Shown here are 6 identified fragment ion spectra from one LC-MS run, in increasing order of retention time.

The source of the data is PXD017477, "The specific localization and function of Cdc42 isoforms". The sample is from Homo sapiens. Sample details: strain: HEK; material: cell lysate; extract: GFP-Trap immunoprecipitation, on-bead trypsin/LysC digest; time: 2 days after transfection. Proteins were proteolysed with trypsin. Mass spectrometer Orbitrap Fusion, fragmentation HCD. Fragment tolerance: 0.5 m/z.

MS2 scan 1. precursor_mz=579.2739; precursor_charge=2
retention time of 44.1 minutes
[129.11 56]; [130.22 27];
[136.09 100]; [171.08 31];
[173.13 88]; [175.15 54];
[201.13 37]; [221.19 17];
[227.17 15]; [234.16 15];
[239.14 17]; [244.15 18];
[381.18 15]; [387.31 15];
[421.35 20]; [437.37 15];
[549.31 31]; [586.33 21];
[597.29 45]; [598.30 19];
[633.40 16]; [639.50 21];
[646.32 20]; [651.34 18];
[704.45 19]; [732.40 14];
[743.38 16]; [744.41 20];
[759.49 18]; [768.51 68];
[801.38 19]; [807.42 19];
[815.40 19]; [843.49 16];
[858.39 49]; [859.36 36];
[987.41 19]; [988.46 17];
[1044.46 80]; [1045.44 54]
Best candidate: IGEGGFGCVYR (0.90)
Measured neutral mass: 1156.533 Da
Annotated peaks:
[129.11 56] n/a; [130.22 27] n/a;
[136.09 100] imm(Y); [171.08 31] b(2);
[173.13 88] n/a; [175.15 54] y(1);
[201.13 37] n/a; [221.19 17] n/a;
[227.17 15] n/a; [234.16 15] n/a;
[239.14 17] n/a; [244.15 18] n/a;
[381.18 15] n/a; [387.31 15] n/a;
[421.35 20] n/a; [437.37 15] y(3);
[549.31 31] n/a; [586.33 21] n/a;
[597.29 45] y(5); [598.30 19] y(5) isotope;
[633.40 16] n/a; [639.50 21] n/a;
[646.32 20] n/a; [651.34 18] n/a;
[704.45 19] n/a; [732.40 14] n/a;
[743.38 16] n/a; [744.41 20] y(6);
[759.49 18] n/a; [768.51 68] n/a;
[801.38 19] y(7); [807.42 19] n/a;
[815.40 19] n/a; [843.49 16] n/a;
[858.39 49] y(8); [859.36 36] n/a;
[987.41 19] y(9); [988.46 17] n/a;
[1044.46 80] y(10); [1045.44 54] y(10) isotope

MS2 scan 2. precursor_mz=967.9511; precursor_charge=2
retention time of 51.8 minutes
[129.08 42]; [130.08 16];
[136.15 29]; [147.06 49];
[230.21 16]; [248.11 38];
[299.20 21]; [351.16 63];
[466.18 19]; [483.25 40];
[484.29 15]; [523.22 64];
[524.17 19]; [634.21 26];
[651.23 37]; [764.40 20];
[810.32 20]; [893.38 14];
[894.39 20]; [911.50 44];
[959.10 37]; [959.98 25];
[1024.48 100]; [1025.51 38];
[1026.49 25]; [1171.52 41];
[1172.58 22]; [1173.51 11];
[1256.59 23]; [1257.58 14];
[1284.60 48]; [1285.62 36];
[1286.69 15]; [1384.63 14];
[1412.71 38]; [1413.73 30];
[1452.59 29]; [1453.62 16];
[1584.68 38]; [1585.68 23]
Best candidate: YYRPTEVDFLQGDCTK (0.90)
Measured neutral mass: 1933.888 Da
Annotated peaks:
[129.08 42] y(1)-H2O; [130.08 16] n/a;
[136.15 29] n/a; [147.06 49] y(1);
[230.21 16] y(2)-H2O; [248.11 38] y(2);
[299.20 21] a(2); [351.16 63] y(3);
[466.18 19] y(4) or b(3)-NH3; [483.25 40] b(3);
[484.29 15] b(3) isotope; [523.22 64] y(5);
[524.17 19] y(5) isotope; [634.21 26] y(6)-NH3;
[651.23 37] y(6); [764.40 20] y(7);
[810.32 20] b(6); [893.38 14] y(8)-H2O;
[894.39 20] y(8)-NH3; [911.50 44] y(8);
[959.10 37] precursor-H2O 2+; [959.98 25] n/a;
[1024.48 100] b(8); [1025.51 38] b(8) isotope;
[1026.49 25] y(9); [1171.52 41] b(9);
[1172.58 22] b(9) isotope; [1173.51 11] n/a;
[1256.59 23] a(10); [1257.58 14] n/a;
[1284.60 48] b(10); [1285.62 36] b(10) isotope;
[1286.69 15] n/a; [1384.63 14] a(11);
[1412.71 38] b(11); [1413.73 30] b(11) isotope;
[1452.59 29] y(13); [1453.62 16] y(13) isotope;
[1584.68 38] b(13); [1585.68 23] b(13) isotope

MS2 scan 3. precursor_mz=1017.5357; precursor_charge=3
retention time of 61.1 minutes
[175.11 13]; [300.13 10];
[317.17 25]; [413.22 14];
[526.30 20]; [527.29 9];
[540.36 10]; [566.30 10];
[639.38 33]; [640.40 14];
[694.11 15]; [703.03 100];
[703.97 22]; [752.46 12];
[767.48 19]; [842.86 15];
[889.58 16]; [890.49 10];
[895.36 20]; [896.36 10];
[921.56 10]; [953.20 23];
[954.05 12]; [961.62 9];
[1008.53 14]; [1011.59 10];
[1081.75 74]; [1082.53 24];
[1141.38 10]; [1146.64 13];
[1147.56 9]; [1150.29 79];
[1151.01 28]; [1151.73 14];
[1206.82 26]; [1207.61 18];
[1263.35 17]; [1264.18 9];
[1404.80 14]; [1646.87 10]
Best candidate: VAELLLLHGAEPNCADPATLTRPVHDAAR (0.90)
Measured neutral mass: 3049.585 Da
Annotated peaks:
[175.11 13] y(1); [300.13 10] b(3);
[317.17 25] y(3); [413.22 14] b(4);
[526.30 20] b(5); [527.29 9] b(5) isotope;
[540.36 10] n/a; [566.30 10] n/a;
[639.38 33] b(6); [640.40 14] b(6) isotope;
[694.11 15] n/a; [703.03 100] n/a;
[703.97 22] n/a; [752.46 12] b(7);
[767.48 19] n/a; [842.86 15] n/a;
[889.58 16] b(8); [890.49 10] b(8) isotope;
[895.36 20] n/a; [896.36 10] n/a;
[921.56 10] y(8); [953.20 23] y(18) 2+;
[954.05 12] n/a; [961.62 9] n/a;
[1008.53 14] y(19)-H2O 2+; [1011.59 10] precursor-H2O 3+;
[1081.75 74] y(21) 2+; [1082.53 24] n/a;
[1141.38 10] n/a; [1146.64 13] b(11);
[1147.56 9] b(11) isotope; [1150.29 79] y(22) 2+;
[1151.01 28] n/a; [1151.73 14] n/a;
[1206.82 26] y(23) 2+; [1207.61 18] n/a;
[1263.35 17] y(24) 2+; [1264.18 9] n/a;
[1404.80 14] y(13); [1646.87 10] b(16)

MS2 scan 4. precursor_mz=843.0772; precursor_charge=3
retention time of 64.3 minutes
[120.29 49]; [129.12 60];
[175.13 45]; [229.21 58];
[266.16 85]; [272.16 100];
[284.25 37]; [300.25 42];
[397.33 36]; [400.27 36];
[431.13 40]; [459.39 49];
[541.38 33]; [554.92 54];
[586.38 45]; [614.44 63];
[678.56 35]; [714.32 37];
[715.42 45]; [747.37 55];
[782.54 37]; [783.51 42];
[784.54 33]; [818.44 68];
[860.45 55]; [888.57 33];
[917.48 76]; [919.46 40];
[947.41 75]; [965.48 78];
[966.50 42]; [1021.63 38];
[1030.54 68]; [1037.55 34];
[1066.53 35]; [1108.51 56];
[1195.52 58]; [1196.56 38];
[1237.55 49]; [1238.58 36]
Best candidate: HQPANAQIGLMEGNTFCTTLQPR (0.90)
Measured neutral mass: 2526.210 Da
Annotated peaks:
[120.29 49] imm(F); [129.12 60] n/a;
[175.13 45] y(1); [229.21 58] n/a;
[266.16 85] b(2); [272.16 100] y(2);
[284.25 37] n/a; [300.25 42] n/a;
[397.33 36] n/a; [400.27 36] y(3);
[431.13 40] n/a; [459.39 49] b(9) 2+;
[541.38 33] n/a; [554.92 54] n/a;
[586.38 45] n/a; [614.44 63] y(5);
[678.56 35] n/a; [714.32 37] n/a;
[715.42 45] y(6); [747.37 55] b(7);
[782.54 37] n/a; [783.51 42] n/a;
[784.54 33] n/a; [818.44 68] y(7);
[860.45 55] b(8); [888.57 33] n/a;
[917.48 76] b(9); [919.46 40] n/a;
[947.41 75] n/a; [965.48 78] y(8);
[966.50 42] y(8) isotope; [1021.63 38] n/a;
[1030.54 68] b(10); [1037.55 34] n/a;
[1066.53 35] y(9); [1108.51 56] n/a;
[1195.52 58] y(22) 2+; [1196.56 38] n/a;
[1237.55 49] y(11); [1238.58 36] y(11) isotope

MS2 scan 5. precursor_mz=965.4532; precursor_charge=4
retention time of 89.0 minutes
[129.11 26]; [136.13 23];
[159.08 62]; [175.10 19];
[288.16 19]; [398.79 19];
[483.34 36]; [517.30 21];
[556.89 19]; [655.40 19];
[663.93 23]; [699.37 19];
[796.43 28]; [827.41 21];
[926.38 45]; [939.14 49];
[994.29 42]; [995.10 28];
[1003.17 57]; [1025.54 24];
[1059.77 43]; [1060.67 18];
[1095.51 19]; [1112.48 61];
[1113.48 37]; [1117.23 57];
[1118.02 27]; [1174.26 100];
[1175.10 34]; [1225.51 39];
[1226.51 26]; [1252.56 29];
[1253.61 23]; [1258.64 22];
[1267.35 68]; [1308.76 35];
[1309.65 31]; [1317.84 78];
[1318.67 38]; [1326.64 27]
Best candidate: AQAHAENNEFITWNDIQACVDHVNLVVQEEHER (0.90)
Measured neutral mass: 3857.784 Da
Annotated peaks:
[129.11 26] n/a; [136.13 23] b(3) 2+;
[159.08 62] imm(W); [175.10 19] y(1);
[288.16 19] n/a; [398.79 19] n/a;
[483.34 36] b(9) 2+; [517.30 21] n/a;
[556.89 19] b(10) 2+; [655.40 19] n/a;
[663.93 23] b(12) 2+; [699.37 19] y(5);
[796.43 28] n/a; [827.41 21] y(6);
[926.38 45] y(7); [939.14 49] y(16) 2+;
[994.29 42] n/a; [995.10 28] n/a;
[1003.17 57] y(17) 2+; [1025.54 24] y(8);
[1059.77 43] y(18) 2+; [1060.67 18] n/a;
[1095.51 19] b(10)-NH3; [1112.48 61] b(10);
[1113.48 37] b(10) isotope; [1117.23 57] y(19) 2+;
[1118.02 27] n/a; [1174.26 100] y(20) 2+;
[1175.10 34] n/a; [1225.51 39] b(11);
[1226.51 26] b(11) isotope; [1252.56 29] y(10);
[1253.61 23] y(10) isotope; [1258.64 22] n/a;
[1267.35 68] y(21) 2+; [1308.76 35] n/a;
[1309.65 31] n/a; [1317.84 78] y(22) 2+;
[1318.67 38] n/a; [1326.64 27] b(12)

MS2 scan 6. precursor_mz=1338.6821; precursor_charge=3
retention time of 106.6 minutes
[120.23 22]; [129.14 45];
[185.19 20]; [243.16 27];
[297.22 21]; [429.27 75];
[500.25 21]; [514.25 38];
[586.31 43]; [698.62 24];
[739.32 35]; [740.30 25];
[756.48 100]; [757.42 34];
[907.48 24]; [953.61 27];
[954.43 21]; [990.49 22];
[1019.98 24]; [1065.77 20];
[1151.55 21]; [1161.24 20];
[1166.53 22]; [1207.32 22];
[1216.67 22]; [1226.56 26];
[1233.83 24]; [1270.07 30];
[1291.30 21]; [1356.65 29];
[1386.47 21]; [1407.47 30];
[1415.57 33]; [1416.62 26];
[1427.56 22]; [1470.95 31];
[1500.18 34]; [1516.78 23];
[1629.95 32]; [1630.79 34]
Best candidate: KNPFGLVPVLENSQGQLIYESAITCEYLDEAYPGKK (0.90)
Measured neutral mass: 4013.024 Da
Annotated peaks:
[120.23 22] imm(F); [129.14 45] y(1)-H2O;
[185.19 20] n/a; [243.16 27] b(2);
[297.22 21] n/a; [429.27 75] y(4);
[500.25 21] n/a; [514.25 38] n/a;
[586.31 43] n/a; [698.62 24] b(13) 2+;
[739.32 35] n/a; [740.30 25] n/a;
[756.48 100] b(7); [757.42 34] b(7) isotope;
[907.48 24] y(8); [953.61 27] n/a;
[954.43 21] n/a; [990.49 22] n/a;
[1019.98 24] n/a; [1065.77 20] b(10);
[1151.55 21] n/a; [1161.24 20] n/a;
[1166.53 22] y(10)-NH3; [1207.32 22] n/a;
[1216.67 22] n/a; [1226.56 26] n/a;
[1233.83 24] n/a; [1270.07 30] n/a;
[1291.30 21] b(24)-H2O 2+; [1356.65 29] n/a;
[1386.47 21] n/a; [1407.47 30] b(26)-H2O 2+;
[1415.57 33] y(12); [1416.62 26] y(12) isotope;
[1427.56 22] n/a; [1470.95 31] n/a;
[1500.18 34] n/a; [1516.78 23] y(13);
[1629.95 32] y(29) 2+ or y(14); [1630.79 34] n/a